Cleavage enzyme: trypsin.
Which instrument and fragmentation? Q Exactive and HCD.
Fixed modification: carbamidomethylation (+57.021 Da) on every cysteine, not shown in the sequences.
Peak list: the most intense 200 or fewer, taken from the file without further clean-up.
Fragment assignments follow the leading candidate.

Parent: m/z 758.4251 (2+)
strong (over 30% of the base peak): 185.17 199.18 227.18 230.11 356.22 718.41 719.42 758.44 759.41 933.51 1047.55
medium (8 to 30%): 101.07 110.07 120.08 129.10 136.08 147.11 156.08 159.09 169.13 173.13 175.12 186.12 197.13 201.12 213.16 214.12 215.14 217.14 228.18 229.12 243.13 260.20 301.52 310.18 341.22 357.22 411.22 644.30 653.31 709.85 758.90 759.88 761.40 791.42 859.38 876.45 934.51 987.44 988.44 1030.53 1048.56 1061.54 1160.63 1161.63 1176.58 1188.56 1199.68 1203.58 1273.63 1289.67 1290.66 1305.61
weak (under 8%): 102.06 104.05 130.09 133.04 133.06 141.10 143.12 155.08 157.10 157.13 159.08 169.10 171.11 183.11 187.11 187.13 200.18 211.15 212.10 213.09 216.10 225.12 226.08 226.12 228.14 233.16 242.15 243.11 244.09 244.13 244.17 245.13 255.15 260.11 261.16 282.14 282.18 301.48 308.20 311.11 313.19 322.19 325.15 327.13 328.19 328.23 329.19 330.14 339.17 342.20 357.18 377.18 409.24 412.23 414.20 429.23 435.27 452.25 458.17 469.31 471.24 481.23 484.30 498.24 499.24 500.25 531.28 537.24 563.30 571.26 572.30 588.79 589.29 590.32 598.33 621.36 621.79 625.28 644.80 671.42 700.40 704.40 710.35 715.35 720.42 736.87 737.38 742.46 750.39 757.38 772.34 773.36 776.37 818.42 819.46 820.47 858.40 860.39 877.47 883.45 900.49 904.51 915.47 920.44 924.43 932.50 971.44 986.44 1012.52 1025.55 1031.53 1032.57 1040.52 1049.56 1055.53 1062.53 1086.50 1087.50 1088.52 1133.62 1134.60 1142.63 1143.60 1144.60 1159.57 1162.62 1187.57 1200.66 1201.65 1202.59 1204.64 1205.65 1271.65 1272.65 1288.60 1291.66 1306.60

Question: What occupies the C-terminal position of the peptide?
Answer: K (lysine).

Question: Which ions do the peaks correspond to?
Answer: 102.06 [imm. E], 129.10 [y1-18], 130.09 [y1-17], 136.08 [imm. Y], 147.11 [y1], 159.08 [int(GT)], 197.13 [int(LT-18)], 199.18 [a2], 200.18 [a2 isotope], 211.15 [int(PL)], 215.14 [int(LT)], 216.10 [int(GGT)], 225.12 [int(LE-18)], 227.18 [b2], 228.14 [int(LN)], 228.18 [b2 isotope], 243.13 [int(LE)], 308.20 [int(PPL)], 310.18 [y2], 328.23 [a3], 330.14 [int(NGGT)], 339.17 [int(ELN-18)], 356.22 [b3], 357.18 [int(ELN)], 357.22 [b3 isotope], 409.24 [int(TPPL)], 411.22 [y3], 412.23 [y3 isotope], 414.20 [int(ELNG)], 469.31 [b4], 621.36 [y5], 700.40 [y6-18], 718.41 [y6], 719.42 [y6 isotope], 720.42 [y6 2nd isotope], 819.46 [y7], 820.47 [y7 isotope], 877.47 [b9-18], 933.51 [y9], 934.51 [y9 isotope], 1030.53 [y10-17], 1031.53 [y10-17 isotope], 1047.55 [y10], 1048.56 [y10 isotope], 1049.56 [y10 2nd isotope], 1142.63 [y11-18], 1143.60 [y11-17], 1144.60 [y11-17 isotope], 1160.63 [y11], 1161.63 [y11 isotope], 1271.65 [y12-18], 1272.65 [y12-17], 1289.67 [y12], 1290.66 [y12 isotope], 1291.66 [y12 2nd isotope]

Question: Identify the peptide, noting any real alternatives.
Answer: ILELNGGTPPLTYK (confidence 0.99)

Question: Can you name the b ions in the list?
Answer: b2, b3 and b4.

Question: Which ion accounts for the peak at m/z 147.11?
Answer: That's y1 at m/z 147.11, in other words the last residue (K), charge 1+.

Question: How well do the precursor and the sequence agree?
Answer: The m/z should be 758.4245 in theory, so the error is +0.8 ppm.

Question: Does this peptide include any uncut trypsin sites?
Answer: No.